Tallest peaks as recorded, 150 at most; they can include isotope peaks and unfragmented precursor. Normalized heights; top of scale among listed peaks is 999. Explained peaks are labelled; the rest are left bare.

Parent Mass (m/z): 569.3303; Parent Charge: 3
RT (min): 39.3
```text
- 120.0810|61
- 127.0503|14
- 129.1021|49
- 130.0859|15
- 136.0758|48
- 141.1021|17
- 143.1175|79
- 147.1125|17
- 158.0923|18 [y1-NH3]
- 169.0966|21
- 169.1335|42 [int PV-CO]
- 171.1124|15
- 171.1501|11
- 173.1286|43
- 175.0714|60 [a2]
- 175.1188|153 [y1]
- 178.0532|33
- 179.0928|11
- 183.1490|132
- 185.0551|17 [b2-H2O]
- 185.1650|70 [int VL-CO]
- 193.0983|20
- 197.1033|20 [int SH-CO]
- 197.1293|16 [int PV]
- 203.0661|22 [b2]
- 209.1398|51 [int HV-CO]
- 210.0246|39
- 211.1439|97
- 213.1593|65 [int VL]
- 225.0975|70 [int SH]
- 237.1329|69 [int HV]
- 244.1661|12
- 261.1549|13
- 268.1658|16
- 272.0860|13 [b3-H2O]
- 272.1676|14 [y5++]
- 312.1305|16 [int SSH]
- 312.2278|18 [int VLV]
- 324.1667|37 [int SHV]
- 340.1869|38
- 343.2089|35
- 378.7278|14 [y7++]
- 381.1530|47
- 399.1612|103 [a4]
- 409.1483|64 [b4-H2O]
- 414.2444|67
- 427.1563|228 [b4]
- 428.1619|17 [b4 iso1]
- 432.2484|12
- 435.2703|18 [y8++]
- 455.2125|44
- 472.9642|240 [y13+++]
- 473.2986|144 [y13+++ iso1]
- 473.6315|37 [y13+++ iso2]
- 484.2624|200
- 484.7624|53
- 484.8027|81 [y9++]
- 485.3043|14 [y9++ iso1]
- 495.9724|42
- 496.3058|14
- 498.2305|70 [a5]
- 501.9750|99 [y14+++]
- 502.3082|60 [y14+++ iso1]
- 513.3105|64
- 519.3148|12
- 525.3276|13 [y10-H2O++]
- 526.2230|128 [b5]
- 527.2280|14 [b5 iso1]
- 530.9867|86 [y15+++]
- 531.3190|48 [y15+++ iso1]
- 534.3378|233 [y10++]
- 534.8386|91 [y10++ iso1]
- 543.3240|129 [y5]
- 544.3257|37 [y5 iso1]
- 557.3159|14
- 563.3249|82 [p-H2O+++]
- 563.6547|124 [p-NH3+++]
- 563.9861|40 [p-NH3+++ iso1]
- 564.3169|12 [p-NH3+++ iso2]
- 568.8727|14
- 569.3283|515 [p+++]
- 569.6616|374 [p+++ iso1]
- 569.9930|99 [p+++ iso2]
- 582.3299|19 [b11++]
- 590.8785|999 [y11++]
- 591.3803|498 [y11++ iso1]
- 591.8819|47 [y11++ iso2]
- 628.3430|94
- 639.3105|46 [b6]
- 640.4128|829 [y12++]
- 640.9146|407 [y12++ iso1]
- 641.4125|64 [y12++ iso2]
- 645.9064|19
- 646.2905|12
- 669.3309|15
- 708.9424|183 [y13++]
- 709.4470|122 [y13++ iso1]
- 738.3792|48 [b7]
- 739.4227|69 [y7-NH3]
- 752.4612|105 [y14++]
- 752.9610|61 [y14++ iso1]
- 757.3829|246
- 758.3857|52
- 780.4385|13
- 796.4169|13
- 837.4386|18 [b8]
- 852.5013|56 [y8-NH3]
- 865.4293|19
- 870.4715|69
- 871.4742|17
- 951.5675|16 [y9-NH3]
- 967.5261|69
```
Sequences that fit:
#1 DSSHVLVVLGRPVTAR - very strong, 99%
Formula: C74H128N24O22; Calculated monoisotopic mass: 1704.9635 Da; Precursor mass error: +3.3 ppm; Backbone bonds with an ion: 11 of 15; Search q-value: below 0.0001; Stretches of unproven order: G10-R11, P12-A15
Likely also present: GLPLEDVAPAR/2 at m/z 569.32, with b2 at 171.1124, b3 at 268.1658, y3 at 343.2089, y4 at 414.2444, y5 at 513.3105, y6 at 628.3430, y7 at 757.3829, y8 at 870.4715, y9 at 967.5261

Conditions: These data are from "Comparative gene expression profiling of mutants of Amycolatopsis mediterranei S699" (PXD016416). The sample derives from Amycolatopsis mediterranei S699. The protease used was trypsin. MS instrument: Q Exactive.